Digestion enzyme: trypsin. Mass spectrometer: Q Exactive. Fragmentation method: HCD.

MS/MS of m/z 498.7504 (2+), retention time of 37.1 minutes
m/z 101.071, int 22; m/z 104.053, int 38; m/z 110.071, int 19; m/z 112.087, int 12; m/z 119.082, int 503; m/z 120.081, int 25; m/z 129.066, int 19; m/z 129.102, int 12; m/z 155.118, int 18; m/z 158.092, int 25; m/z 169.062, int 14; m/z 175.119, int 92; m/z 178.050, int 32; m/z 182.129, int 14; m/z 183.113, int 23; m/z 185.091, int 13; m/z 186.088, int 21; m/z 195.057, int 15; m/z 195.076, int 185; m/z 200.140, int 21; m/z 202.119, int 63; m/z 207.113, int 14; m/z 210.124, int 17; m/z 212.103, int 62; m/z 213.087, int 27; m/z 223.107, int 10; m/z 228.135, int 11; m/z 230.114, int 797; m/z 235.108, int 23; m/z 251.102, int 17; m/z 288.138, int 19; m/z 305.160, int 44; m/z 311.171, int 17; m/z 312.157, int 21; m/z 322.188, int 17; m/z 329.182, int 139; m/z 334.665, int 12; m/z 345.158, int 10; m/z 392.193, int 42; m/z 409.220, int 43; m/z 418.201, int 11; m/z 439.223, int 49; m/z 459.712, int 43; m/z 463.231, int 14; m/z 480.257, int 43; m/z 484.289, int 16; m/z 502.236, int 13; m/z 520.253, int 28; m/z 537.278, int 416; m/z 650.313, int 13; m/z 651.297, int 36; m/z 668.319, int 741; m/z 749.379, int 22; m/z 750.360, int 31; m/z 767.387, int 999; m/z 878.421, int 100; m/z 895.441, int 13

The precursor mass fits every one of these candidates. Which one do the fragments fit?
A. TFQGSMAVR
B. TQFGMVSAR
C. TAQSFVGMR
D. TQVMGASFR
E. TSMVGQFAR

Selected: D, TQVMGASFR. Compare the matched b and y ions: 2 for A, 4 for B, 3 for C, 11 for D and 2 for E.

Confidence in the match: 99%
Assignments: 767.387 y(7)+, 230.114 b(2)+, 668.319 y(6)+, 537.278 y(5)+, 329.182 b(3)+, 878.421 y(8)-NH3+, 175.119 y(1)+, 202.119 a(2)+, 212.103 b(2)-H2O+, 439.223 y(8)-H2O++, 305.160 y(2)-NH3+, 480.257 y(4)+, 409.220 y(3)+, 392.193 y(3)-NH3+, 104.053 M immonium, 651.297 y(6)-NH3+, 750.360 y(7)-NH3+, 520.253 y(5)-NH3+, 213.087 b(2)-NH3+, 158.092 y(1)-NH3+, 120.081 F immonium, 235.108 int SF, 749.379 y(7)-H2O+, 101.071 Q immonium, 200.140 int QV-CO, 312.157 b(3)-NH3+, 129.066 int GA, 288.138 int VMG, 322.188 y(2)+, 311.171 b(3)-H2O+, 207.113 int SF-CO, 463.231 y(4)-NH3+, 895.441 y(8)+, 650.313 y(6)-H2O+, 334.665 y(6)++, 112.087 R-NH3 immonium, 228.135 int QV